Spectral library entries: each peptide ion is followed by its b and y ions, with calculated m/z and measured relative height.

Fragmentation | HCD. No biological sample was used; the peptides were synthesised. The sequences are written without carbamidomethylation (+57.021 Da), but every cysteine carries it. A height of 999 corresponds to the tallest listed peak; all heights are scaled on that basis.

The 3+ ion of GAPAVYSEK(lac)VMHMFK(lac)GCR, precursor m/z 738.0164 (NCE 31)
BEGIN PEAKS
	129.07 (Intensität 480) b2
	175.12 (Intensität 999) y1
	226.12 (Intensität 450) b3
	297.16 (Intensität 632) b4
	370.18 (Intensität 73) y5 2+
	392.17 (Intensität 81) y3
	396.22 (Intensität 264) b5
	559.29 (Intensität 131) b6
	603.30 (Intensität 394) b11 2+
	719.34 (Intensität 191) y10 2+
	783.86 (Intensität 30) y11 2+
	870.40 (Intensität 40) y6
	975.48 (Intensität 117) b9
	1007.45 (Intensität 178) y7
	1078.01 (Intensität 66) y17 2+
END PEAKS

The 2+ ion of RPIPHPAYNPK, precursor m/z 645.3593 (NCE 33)
BEGIN PEAKS
	147.11 (Intensität 150) y1
	244.17 (Intensität 999) y2
	254.16 (Intensität 37) b2
	301.18 (Intensität 91) b5 2+
	349.71 (Intensität 46) b6 2+
	358.21 (Intensität 232) y3
	367.25 (Intensität 139) b3
	385.23 (Intensität 288) b7 2+
	462.24 (Intensität 21) y8 2+
	464.30 (Intensität 25) b4
	466.76 (Intensität 183) b8 2+
	521.27 (Intensität 109) y4
	523.78 (Intensität 486) b9 2+
	572.31 (Intensität 72) b10 2+
	592.31 (Intensität 19) y5
	601.36 (Intensität 684) b5
	689.36 (Intensität 258) y6
	769.45 (Intensität 199) b7
	923.47 (Intensität 77) y8
	932.51 (Intensität 267) b8
	1046.55 (Intensität 961) b9
	1133.61 (Intensität 76) y10
END PEAKS

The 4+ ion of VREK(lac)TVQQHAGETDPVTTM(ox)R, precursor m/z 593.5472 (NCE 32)
BEGIN PEAKS
	175.12 (Intensität 169) y1
	212.10 (Intensität 79) y3 2+
	322.15 (Intensität 18) y2
	360.69 (Intensität 424) y6 2+
	423.20 (Intensität 127) y3
	524.25 (Intensität 719) y4
	551.27 (Intensität 17) b14 3+
	561.76 (Intensität 33) y10 2+
	597.28 (Intensität 101) y11 2+
	623.32 (Intensität 51) y5
	625.34 (Intensität 282) b10 2+
	653.85 (Intensität 57) b11 2+
	665.81 (Intensität 26) y12 2+
	686.38 (Intensität 107) b5
	718.37 (Intensität 300) b12 2+
	720.37 (Intensität 195) y6
	768.89 (Intensität 67) b13 2+
	785.45 (Intensität 11) b6
	826.41 (Intensität 999) b14 2+
	874.93 (Intensität 153) b15 2+
	913.51 (Intensität 61) b7
	1041.57 (Intensität 81) b8
	1178.63 (Intensität 9) b9
END PEAKS

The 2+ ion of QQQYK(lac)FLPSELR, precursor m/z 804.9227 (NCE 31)
BEGIN PEAKS
	175.12 (Intensität 999) y1
	257.12 (Intensität 540) b2
	288.20 (Intensität 350) y2
	385.18 (Intensität 286) b3
	417.25 (Intensität 123) y3
	431.25 (Intensität 66) y7 2+
	504.28 (Intensität 46) y4
	548.25 (Intensität 100) b4
	553.29 (Intensität 86) b8 2+
	601.33 (Intensität 879) y5
	714.41 (Intensität 475) y6
	748.36 (Intensität 52) b5
	861.48 (Intensität 522) y7
	895.43 (Intensität 25) b6
	1061.60 (Intensität 300) y8
	1224.66 (Intensität 351) y9
	1321.64 (Intensität 35) b10
	1352.72 (Intensität 371) y10
END PEAKS

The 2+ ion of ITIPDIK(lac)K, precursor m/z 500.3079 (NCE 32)
BEGIN PEAKS
	147.11 (Intensität 188) y1
	215.14 (Intensität 431) b2
	328.22 (Intensität 3) b3
	336.70 (Intensität 317) y5 2+
	347.23 (Intensität 138) y2
	393.24 (Intensität 23) y6 2+
	427.26 (Intensität 5) b7 2+
	460.31 (Intensität 168) y3
	575.34 (Intensität 66) y4
	653.39 (Intensität 4) b6
	672.39 (Intensität 999) y5
	785.48 (Intensität 272) y6
	886.52 (Intensität 82) y7
END PEAKS

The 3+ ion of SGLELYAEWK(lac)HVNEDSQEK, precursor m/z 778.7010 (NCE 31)
BEGIN PEAKS
	145.06 (Intensität 266) b2
	147.11 (Intensität 720) y1
	258.14 (Intensität 909) b3
	276.16 (Intensität 252) y2
	387.19 (Intensität 999) b4
	404.21 (Intensität 219) y3
	425.18 (Intensität 224) y7 2+
	491.25 (Intensität 437) y4
	500.27 (Intensität 297) b5
	543.25 (Intensität 210) y9 2+
	606.27 (Intensität 174) y5
	625.31 (Intensität 15) b10 2+
	643.30 (Intensität 45) y10 2+
	663.33 (Intensität 183) b6
	735.32 (Intensität 206) y6
	736.34 (Intensität 311) y11 2+
	800.87 (Intensität 333) y12 2+
	836.38 (Intensität 793) y13 2+
	849.36 (Intensität 486) y7
	863.41 (Intensität 125) b8
	917.92 (Intensität 824) y14 2+
	922.43 (Intensität 54) b15 2+
	948.43 (Intensität 333) y8
	974.46 (Intensität 413) y15 2+
	1029.97 (Intensität 144) b17 2+
	1038.98 (Intensität 231) y16 2+
	1049.49 (Intensität 13) b9
	1085.49 (Intensität 646) y9
	1094.50 (Intensität 26) b18 2+
	1095.52 (Intensität 80) y17 2+
	1285.60 (Intensität 265) y10
	1471.68 (Intensität 125) y11
	1599.78 (Intensität 11) b13
	1600.72 (Intensität 61) y12
END PEAKS